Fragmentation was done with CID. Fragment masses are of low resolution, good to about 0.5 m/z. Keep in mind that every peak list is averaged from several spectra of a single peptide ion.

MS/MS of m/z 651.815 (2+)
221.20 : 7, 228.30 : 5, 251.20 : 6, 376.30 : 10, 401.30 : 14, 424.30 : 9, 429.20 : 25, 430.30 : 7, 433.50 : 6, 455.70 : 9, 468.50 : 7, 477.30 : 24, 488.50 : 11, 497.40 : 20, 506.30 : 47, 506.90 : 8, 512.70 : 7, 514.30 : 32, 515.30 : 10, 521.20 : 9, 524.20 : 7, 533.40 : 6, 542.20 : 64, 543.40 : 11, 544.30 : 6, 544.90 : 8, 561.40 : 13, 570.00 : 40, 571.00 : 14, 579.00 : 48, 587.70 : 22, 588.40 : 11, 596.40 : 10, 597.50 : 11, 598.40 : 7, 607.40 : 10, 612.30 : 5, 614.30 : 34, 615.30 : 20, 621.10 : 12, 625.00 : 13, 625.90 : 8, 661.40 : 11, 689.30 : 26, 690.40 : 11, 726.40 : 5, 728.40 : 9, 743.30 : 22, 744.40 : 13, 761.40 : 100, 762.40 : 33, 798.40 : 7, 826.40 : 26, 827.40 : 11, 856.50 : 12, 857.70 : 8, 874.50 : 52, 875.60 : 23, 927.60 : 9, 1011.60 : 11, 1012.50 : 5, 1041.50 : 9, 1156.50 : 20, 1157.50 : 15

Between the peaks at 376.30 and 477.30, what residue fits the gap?
The spacing comes out at 101.00. That corresponds to threonine (T), residue mass 101.05.

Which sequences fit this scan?
YGAHIFHTNDK
Est. probability: 99%
Could also be: none

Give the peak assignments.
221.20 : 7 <b2>, 228.30 : 5 <?>, 251.20 : 6 <?>, 376.30 : 10 <y3>, 401.30 : 14 <a4>, 424.30 : 9 <?>, 429.20 : 25 <b4>, 430.30 : 7 <b4 iso1>, 433.50 : 6 <?>, 455.70 : 9 <?>, 468.50 : 7 <?>, 477.30 : 24 <y4>, 488.50 : 11 <?>, 497.40 : 20 <?>, 506.30 : 47 <y8^2>, 506.90 : 8 <?>, 512.70 : 7 <?>, 514.30 : 32 <?>, 515.30 : 10 <?>, 521.20 : 9 <?>, 524.20 : 7 <b5-18>, 533.40 : 6 <?>, 542.20 : 64 <b5>, 543.40 : 11 <?>, 544.30 : 6 <?>, 544.90 : 8 <?>, 561.40 : 13 <?>, 570.00 : 40 <?>, 571.00 : 14 <?>, 579.00 : 48 <b10^2>, 587.70 : 22 <?>, 588.40 : 11 <?>, 596.40 : 10 <?>, 597.50 : 11 <?>, 598.40 : 7 <?>, 607.40 : 10 <?>, 612.30 : 5 <?>, 614.30 : 34 <y5>, 615.30 : 20 <?>, 621.10 : 12 <?>, 625.00 : 13 <?>, 625.90 : 8 <?>, 661.40 : 11 <a6>, 689.30 : 26 <b6>, 690.40 : 11 <b6 iso1>, 726.40 : 5 <?>, 728.40 : 9 <?>, 743.30 : 22 <?>, 744.40 : 13 <?>, 761.40 : 100 <y6>, 762.40 : 33 <y6 iso1>, 798.40 : 7 <a7>, 826.40 : 26 <b7>, 827.40 : 11 <b7 iso1>, 856.50 : 12 <?>, 857.70 : 8 <?>, 874.50 : 52 <y7>, 875.60 : 23 <y7 iso1>, 927.60 : 9 <b8>, 1011.60 : 11 <y8>, 1012.50 : 5 <y8 iso1>, 1041.50 : 9 <b9>, 1156.50 : 20 <b10>, 1157.50 : 15 <b10 iso1>